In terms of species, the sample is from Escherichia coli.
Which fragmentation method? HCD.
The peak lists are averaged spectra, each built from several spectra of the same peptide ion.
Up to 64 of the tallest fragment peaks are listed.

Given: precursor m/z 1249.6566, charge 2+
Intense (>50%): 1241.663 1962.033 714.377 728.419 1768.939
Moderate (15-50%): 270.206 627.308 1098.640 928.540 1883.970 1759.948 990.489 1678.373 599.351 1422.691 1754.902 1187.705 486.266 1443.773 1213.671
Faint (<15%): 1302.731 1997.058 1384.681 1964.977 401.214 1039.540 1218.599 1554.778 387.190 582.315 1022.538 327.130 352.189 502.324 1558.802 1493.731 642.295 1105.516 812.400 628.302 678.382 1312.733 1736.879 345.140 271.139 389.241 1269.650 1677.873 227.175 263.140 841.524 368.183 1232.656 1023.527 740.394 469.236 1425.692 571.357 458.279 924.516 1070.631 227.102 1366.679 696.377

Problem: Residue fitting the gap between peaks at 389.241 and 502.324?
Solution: Difference 113.083, in line with leucine or isoleucine (L/I) (residue mass 113.084).

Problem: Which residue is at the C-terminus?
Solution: The residue is lysine (K).

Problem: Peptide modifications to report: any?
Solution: Yes. Modification entry: oxidation on M11.

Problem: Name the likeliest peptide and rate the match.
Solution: SKGNVIDPLDM[Oxidation]VDGISLPELLEK
Certainty: confident, 99%

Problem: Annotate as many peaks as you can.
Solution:
ion	m/z
b(7)+	714.377
y(6)+	728.419
y(10)+	1098.640
y(8)+	928.540
b(19)-NH3++	990.489
b(6)+	599.351
b(5)+	486.266
y(11)+	1213.671
b(10)+	1039.540
int. PELLE	582.315
y(4)+	502.324
y(12)+	1312.733
int. GNV	271.139
y(3)+	389.241
b(5)-NH3+	469.236
a(6)+	571.357
a(5)+	458.279
b(9)+	924.516
b(7)-H2O+	696.377

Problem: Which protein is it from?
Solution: Valine--tRNA ligase (valS, P07118), residues 558 to 580.